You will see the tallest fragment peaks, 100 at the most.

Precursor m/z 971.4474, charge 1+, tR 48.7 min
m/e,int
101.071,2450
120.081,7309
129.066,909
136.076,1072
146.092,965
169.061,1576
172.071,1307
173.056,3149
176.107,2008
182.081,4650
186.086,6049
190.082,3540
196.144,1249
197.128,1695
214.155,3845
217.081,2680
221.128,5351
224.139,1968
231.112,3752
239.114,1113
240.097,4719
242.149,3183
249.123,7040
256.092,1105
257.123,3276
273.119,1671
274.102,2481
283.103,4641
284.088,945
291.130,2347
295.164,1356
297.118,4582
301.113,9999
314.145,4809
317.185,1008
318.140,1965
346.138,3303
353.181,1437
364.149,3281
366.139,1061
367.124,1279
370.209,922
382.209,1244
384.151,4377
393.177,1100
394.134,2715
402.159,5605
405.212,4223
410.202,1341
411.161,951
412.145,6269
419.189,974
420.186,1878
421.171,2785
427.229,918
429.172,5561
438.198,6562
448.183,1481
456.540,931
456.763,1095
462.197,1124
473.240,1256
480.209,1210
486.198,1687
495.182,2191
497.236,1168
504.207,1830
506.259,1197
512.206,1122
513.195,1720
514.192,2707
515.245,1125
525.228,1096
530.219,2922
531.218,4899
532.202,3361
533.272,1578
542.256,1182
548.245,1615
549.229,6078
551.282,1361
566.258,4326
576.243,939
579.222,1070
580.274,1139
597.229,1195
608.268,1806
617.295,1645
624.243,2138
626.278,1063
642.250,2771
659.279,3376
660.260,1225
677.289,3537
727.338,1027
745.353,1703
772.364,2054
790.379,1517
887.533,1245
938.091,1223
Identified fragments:
a1	101.071
F immonium	120.081
Y immonium	136.076
y1	182.081
b2	186.086
b3	273.119
y2	295.164
b4	420.186
b5-NH3	531.218
b5	548.245
b6-H2O	659.279
b6-NH3	660.260
b6	677.289
b7-H2O	772.364
Candidate: QGSFQELY [firm]
Precursor mass error: +0.5 ppm
Explained intensity: 17%
Bond coverage: 6 of 7
Measured neutral mass: 970.440 Da
Order taken from the database: Q1-G2

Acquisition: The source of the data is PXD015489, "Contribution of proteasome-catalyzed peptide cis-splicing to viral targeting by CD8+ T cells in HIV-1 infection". Source organism: Homo sapiens. Note that the peptides were measured with no protease digestion. Mass spectrometer: Orbitrap Fusion Lumos.